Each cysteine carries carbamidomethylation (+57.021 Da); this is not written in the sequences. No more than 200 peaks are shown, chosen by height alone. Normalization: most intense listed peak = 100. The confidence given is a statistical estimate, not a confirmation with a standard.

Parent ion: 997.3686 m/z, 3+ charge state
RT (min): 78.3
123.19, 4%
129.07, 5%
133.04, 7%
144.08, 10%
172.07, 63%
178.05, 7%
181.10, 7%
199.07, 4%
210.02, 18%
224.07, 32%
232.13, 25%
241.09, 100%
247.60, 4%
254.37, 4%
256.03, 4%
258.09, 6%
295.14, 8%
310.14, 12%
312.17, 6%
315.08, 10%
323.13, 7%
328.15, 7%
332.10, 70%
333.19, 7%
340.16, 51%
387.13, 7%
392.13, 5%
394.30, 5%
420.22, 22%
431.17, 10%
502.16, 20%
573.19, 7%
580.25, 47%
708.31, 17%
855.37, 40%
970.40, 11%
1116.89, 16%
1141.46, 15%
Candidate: (+43.01)-QCVPTEPCEDAEDDCGNDFQCSTGR (low)
Annotation: imm. C(cam) (133.04), a1 (144.08), b1 (172.07), int. PC (258.09), int. PTE-H2O (310.14), b2-NH3 (315.08), int. PTE (328.15), b2 (332.10), y3 (333.19), int. EPC (387.13), y4 (420.22), b3 (431.17), int. PCED (502.16), int. PCEDA (573.19), y5 (580.25), y6 (708.31), b7 (855.37), y8 (970.40), y19++ (1116.89), y10 (1141.46)

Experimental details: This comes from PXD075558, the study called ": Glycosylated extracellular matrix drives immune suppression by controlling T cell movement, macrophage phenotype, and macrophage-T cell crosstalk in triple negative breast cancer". The sample is from Homo sapiens. Enzyme used for proteolysis: trypsin. The instrument was Q Exactive.